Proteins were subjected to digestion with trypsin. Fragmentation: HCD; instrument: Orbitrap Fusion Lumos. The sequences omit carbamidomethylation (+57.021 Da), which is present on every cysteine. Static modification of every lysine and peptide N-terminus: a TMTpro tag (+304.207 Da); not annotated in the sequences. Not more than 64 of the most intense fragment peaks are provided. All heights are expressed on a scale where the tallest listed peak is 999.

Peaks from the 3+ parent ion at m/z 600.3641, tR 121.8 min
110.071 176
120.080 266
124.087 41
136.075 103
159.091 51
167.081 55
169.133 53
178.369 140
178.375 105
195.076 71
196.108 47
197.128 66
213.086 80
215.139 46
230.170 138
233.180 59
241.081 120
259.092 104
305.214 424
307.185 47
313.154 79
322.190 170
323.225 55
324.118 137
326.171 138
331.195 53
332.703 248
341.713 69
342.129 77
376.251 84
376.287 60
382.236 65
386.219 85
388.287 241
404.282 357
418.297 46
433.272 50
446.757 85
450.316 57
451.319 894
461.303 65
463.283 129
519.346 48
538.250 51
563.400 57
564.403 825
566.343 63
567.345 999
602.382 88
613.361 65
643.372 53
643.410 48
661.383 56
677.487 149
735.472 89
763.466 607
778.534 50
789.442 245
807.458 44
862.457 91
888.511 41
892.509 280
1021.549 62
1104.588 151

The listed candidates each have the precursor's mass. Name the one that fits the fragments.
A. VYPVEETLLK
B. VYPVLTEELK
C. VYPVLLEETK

VYPVEETLLK, candidate A. Totals of matched b and y ions: 9 for A, 5 for B and 4 for C.

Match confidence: 99%
Fragment matches:
y1 +K 451.319
y2 +L 564.403
y3 +L 677.487
y4 +T 778.534
b1 +V 404.282
b2 +Y 567.345
b4 +PV 763.466
b5 +E 892.509
b6 +E 1021.549
b7-H2O 1104.588
a1 376.287
a4 735.472
internal-PV-CO 169.133
internal-PV 197.128
internal-TL 215.139
internal-EE-H2O 241.081
internal-EE 259.092
internal-PVE 326.171
immonium Y 136.075
intact tag 305.214